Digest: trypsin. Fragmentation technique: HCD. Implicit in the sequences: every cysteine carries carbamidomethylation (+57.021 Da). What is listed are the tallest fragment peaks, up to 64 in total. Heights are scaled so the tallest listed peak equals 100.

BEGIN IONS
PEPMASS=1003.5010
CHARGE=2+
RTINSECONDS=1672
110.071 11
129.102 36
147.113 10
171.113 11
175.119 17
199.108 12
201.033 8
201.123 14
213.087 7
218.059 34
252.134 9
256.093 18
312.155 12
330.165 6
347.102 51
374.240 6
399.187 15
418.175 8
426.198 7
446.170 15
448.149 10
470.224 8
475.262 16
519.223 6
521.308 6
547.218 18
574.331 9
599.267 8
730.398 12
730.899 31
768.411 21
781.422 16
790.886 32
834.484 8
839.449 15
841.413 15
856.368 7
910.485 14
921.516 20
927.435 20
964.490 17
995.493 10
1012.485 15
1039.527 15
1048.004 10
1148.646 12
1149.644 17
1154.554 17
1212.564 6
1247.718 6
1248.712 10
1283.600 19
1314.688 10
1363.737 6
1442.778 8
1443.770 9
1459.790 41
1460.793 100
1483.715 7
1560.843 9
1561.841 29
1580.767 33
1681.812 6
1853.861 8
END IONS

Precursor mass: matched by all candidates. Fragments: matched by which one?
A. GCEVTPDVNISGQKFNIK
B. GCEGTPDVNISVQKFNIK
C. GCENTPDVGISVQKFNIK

Option A, GCEVTPDVNISGQKFNIK. b and y ions matched: 14 for A, 5 for B and 5 for C.

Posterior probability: 99%
Fragment matches:
- 129.102: y1-H2O+
- 147.113: y1+
- 218.059: b2+
- 312.155: internal PDV
- 330.165: internal EVT
- 347.102: b3+
- 374.240: y3+
- 418.175: a4+
- 426.198: internal PDVN
- 446.170: b4+
- 519.223: a5+
- 521.308: y4+
- 547.218: b5+
- 730.398: y13++
- 834.484: y7+
- 921.516: y8+
- 1148.646: y10+
- 1247.718: y11+
- 1459.790: y13+
- 1560.843: y14+